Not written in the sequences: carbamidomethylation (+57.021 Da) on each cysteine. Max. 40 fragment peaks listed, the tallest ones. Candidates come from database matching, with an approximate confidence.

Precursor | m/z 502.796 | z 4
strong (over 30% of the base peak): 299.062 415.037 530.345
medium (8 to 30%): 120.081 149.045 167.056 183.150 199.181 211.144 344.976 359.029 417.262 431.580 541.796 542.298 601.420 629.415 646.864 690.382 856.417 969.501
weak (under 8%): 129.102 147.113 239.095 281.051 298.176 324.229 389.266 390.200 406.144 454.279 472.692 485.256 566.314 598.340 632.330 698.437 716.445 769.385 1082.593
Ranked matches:
* RLFLVSPLIISHEINQ(deam)K (favoured, 65%)
* RLFLVSPLIISHEIN(deam)QK (outside chance, 35%)
These differ only in where the modification sits.
Taxon: Homo sapiens
Observed mass: 2007.155 Da
What each peak is, assuming the first: {"imm(F)": 120.08, "y(1)-H2O": 129.10, "y(1)": 147.11, "PL-CO internal": 183.15, "PL internal": 211.14, "SPL internal": 298.18, "PLI internal": 324.23, "a(3)": 389.27, "y(3)": 390.20, "b(3)": 417.26, "y(11)+++": 431.58, "y(8)++": 485.26, "b(4)": 530.35, "y(9)++": 541.80, "y(9)++ isotope": 542.30, "y(10)++": 598.34, "a(5)": 601.42, "b(5)": 629.42, "y(5)": 632.33, "y(11)++": 646.86, "y(12)++": 690.38, "b(6)-H2O": 698.44, "b(6)": 716.45, "y(6)": 769.39, "y(7)": 856.42, "y(8)": 969.50, "y(9)": 1082.59}

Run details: Taxonomy: Homo sapiens. Ions fragmented via HCD.